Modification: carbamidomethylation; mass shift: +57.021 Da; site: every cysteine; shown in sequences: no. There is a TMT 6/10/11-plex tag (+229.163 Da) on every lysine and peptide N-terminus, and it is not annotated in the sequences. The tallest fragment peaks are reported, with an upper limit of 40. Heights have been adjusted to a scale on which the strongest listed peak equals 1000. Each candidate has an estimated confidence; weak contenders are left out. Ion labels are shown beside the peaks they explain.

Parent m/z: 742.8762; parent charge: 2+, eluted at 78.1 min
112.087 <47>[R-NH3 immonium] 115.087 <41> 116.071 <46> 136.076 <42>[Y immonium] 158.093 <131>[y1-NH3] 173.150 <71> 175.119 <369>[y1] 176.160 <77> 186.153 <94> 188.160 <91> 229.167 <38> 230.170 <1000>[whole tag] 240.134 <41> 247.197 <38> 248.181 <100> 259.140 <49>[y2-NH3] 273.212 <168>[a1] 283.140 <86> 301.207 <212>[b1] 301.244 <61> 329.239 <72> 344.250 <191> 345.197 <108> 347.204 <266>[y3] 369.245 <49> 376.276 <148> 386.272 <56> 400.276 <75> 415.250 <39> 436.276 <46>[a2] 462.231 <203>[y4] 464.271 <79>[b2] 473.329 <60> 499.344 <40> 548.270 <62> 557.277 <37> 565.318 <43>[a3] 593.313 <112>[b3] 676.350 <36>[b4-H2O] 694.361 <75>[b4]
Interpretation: AYETLTDDATR, 99%
Matched intensity: 63% | Backbone bonds with an ion: 7 of 10 | Residues whose order the peaks leave open: L5-D7, A9-T10

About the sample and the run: The sample was obtained from Emiliania huxleyi. Digested with trypsin. Acquisition: HCD on Q Exactive HF.